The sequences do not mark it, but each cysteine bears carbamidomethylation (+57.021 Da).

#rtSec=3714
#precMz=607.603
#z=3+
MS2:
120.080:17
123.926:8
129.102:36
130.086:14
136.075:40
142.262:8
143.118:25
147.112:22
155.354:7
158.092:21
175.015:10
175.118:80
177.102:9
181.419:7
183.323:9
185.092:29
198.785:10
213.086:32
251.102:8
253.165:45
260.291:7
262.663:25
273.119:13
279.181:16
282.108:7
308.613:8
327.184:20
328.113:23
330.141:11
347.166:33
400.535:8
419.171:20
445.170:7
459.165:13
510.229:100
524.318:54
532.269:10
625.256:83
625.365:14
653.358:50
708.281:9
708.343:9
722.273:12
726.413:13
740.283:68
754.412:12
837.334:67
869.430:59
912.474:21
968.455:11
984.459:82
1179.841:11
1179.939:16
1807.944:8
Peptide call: (+26)-IRLDETDDPDDYGDR (confidence 90%)
Modified residues: an acetaldehyde adduct on the N-terminus; Monoisotopic mass: 1819.7861 Da; Intensity explained: 72%; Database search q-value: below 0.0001; Protein match: Calpain-1 catalytic subunit (CAPN1, P07384); Organism: Homo sapiens; Stretches of unproven order: I1-D4, G13-D14
Interpreted peaks: 136.075: Imm-Y; 158.092: y1-NH3; 175.118: y1; 185.092: internal DP-CO; 213.086: internal DP; 262.663: b4 2+; 273.119: y2-NH3; 279.181: b2-NH3; 327.184: b5 2+; 328.113: internal DDP; 330.141: y3-NH3; 347.166: y3; 419.171: y7 2+; 510.229: y4; 524.318: b4; 625.256: y5; 625.365: a5; 653.358: b5; 722.273: y6-H2O; 726.413: a6; 740.283: y6; 754.412: b6; 837.334: y7; 869.430: b7; 984.459: b8

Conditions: The material is from Homo sapiens. Digested with trypsin. Setup: Q Exactive HF, HCD.